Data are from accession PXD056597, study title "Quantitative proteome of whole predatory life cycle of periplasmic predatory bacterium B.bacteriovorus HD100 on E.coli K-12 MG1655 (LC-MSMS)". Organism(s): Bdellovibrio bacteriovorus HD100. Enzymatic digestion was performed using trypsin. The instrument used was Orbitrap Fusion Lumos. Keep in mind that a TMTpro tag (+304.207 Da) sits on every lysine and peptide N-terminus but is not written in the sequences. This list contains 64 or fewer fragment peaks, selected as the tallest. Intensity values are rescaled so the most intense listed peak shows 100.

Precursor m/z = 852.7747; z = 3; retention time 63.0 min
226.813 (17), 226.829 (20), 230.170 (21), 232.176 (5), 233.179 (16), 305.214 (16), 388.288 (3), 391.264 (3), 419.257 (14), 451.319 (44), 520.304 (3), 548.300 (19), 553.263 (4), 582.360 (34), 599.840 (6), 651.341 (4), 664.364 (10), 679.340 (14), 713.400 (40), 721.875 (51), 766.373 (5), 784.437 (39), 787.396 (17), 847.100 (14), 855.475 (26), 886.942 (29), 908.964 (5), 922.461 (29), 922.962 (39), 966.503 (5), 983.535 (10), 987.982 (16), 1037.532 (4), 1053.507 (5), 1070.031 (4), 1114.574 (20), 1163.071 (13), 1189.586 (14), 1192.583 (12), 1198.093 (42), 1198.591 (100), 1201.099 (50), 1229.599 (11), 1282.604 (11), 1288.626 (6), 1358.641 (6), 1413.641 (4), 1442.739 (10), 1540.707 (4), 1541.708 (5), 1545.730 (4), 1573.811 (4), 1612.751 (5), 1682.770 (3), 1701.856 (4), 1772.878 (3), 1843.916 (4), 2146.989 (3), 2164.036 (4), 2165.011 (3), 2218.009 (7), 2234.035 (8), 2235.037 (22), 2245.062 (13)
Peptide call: NEMSKEDMQAAMMK
Confidence in the match: 99%
Modifications: only the fixed ones; Monoisotopic mass: 2555.3038 Da; Precursor mass error: -0.6 ppm; Matched intensity: 56%; Bond coverage: 13 of 13; From protein: Peptidyl-prolyl cis-trans isomerase (fkpA, Q6MK44); Position in protein: 69-82; Species: Bdellovibrio bacteriovorus; Measured neutral mass: 2555.302 Da
Peaks accounted for:
721.875 → b7²⁺
451.319 → y1
713.400 → y3
922.962 → b11²⁺ iso1
784.437 → y4
582.360 → y2
922.461 → b11²⁺
886.942 → b10²⁺
855.475 → y5
1114.574 → y7
548.300 → b2
787.396 → b8²⁺
305.214 → cleaved tag
987.982 → b12²⁺
679.340 → b3
847.100 → parent-NH3³⁺
419.257 → b1
1229.599 → y8
983.535 → y6
664.364 → b6²⁺
1442.739 → b7
1358.641 → y9
599.840 → b5²⁺
766.373 → b4
966.503 → y6-NH3
1053.507 → b13²⁺
651.341 → a3
1843.916 → b11
1701.856 → b9
1772.878 → b10
391.264 → a1
520.304 → a2